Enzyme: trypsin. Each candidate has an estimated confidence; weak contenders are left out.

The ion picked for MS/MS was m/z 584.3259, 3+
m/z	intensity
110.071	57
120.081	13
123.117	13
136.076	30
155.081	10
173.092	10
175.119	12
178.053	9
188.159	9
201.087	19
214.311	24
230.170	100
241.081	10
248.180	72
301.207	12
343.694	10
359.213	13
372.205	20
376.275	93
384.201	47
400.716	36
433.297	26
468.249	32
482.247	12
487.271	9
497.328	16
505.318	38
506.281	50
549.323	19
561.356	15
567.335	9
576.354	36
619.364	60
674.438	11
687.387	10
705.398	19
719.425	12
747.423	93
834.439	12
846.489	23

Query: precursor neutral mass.
M = (m/z − 1.00728) × 3 = 1749.956 Da.

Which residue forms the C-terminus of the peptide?
The residue is lysine (K).

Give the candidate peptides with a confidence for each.
(tmt)-EFIQVAEEAEK(tmt) - secure, 99%

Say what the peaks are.
230.170 → intact tag
376.275 → y1+
747.423 → b4+
619.364 → b3+
506.281 → b2+
505.318 → y2+
576.354 → y3+
846.489 → b5+
201.087 → internal AE
705.398 → y4+
359.213 → b1+
120.081 → imm F
719.425 → a4+
834.439 → y5+
687.387 → y4-H2O+
173.092 → internal AE-CO

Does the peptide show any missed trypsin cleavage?
Zero.

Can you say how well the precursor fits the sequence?
Error in ppm: +0.2 (calculated m/z 584.3258).

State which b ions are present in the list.
b1, b2, b3, b4 and b5.